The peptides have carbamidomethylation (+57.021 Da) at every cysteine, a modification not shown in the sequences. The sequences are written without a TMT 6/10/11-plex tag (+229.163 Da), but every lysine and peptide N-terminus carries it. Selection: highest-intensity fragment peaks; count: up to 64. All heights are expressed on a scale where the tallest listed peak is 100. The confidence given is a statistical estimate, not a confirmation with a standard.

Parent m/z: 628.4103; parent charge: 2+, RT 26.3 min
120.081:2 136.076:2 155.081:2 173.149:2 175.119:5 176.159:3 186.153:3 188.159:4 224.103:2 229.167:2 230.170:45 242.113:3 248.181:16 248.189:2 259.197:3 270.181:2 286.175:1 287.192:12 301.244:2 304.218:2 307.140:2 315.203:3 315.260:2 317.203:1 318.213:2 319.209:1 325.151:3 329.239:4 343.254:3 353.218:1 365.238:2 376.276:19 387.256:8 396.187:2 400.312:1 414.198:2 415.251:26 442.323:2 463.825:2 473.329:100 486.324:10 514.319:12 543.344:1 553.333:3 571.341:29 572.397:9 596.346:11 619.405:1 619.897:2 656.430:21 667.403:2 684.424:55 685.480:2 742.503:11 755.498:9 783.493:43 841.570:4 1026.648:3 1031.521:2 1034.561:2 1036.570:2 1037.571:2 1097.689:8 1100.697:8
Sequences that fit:
  GQVGLVPK (secure)
Modified residues: only the fixed ones
Elemental formula: C52[13C]8H104N12[15N]2O14
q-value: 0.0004
Species: Rattus norvegicus
Observed mass: 1254.806 Da
Residues the ladder does not order: none
Peaks accounted for: 473.329 y2 | 684.424 b5 | 230.170 cleaved tag | 783.493 b6 | 571.341 b4 | 415.251 b2 | 656.430 a5 | 376.276 y1 | 287.192 b1 | 514.319 b3 | 742.503 y5 | 486.324 a3 | 755.498 a6 | 572.397 y3 | 387.256 a2 | 841.570 y6 | 259.197 a1 | 553.333 b4-H2O | 619.897 precursor-NH3++ | 667.403 b5-NH3 | 270.181 int(VGL) | 685.480 y4 | 619.405 precursor-H2O++ | 543.344 a4

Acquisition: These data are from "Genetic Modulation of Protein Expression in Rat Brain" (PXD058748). Sampled organism(s): Rattus norvegicus. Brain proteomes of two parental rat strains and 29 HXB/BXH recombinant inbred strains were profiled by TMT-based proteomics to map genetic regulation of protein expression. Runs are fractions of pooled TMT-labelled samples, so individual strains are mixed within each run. Recorded for this sample: material: whole brain. The protease used was trypsin. MS2 spectra: HCD, acquired on Orbitrap Fusion.